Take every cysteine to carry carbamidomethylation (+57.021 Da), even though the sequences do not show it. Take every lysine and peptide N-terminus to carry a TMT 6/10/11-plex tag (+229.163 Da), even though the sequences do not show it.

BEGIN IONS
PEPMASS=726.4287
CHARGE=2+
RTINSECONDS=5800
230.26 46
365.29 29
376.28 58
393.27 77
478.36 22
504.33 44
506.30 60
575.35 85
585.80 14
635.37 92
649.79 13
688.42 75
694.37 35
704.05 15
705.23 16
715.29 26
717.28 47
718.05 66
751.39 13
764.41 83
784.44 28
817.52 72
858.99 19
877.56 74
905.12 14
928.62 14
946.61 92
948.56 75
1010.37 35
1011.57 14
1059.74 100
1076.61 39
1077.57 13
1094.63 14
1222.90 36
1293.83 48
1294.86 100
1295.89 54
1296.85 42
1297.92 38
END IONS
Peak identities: {"y1+": 376.28, "y2+": 504.33, "y3+": 575.35, "y4+": 688.42, "y5+": 817.52, "y6+": 946.61, "y7+": 1059.74, "b1+": 393.27, "b2+": 506.30, "b3+": 635.37, "b4+": 764.41, "b5+": 877.56, "b6+": 948.56, "b7+": 1076.61, "y6-H2O+": 928.62, "a1+": 365.29, "a2+": 478.36, "parent-H2O++": 717.28, "b7+ isotope": 1077.57}
Match: YIEELAQK
Confidence: confident
Molecular formula: C61[13C]8H112N12[15N]2O19
Calculated mass: 1450.8437 Da
Cleavages seen: 7 of 7
Taxon: Paratrimastix pyriformis

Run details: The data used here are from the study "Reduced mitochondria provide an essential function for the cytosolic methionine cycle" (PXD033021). The sample material stems from Paratrimastix pyriformis. Experimental condition: material: cells; tmt channels: differential centrifugation subcellular fractions (LOPIT). Digestion: trypsin. Spectra were acquired by CID fragmentation; the instrument was Orbitrap Fusion. MS2 resolution: low (0.5 m/z tolerance).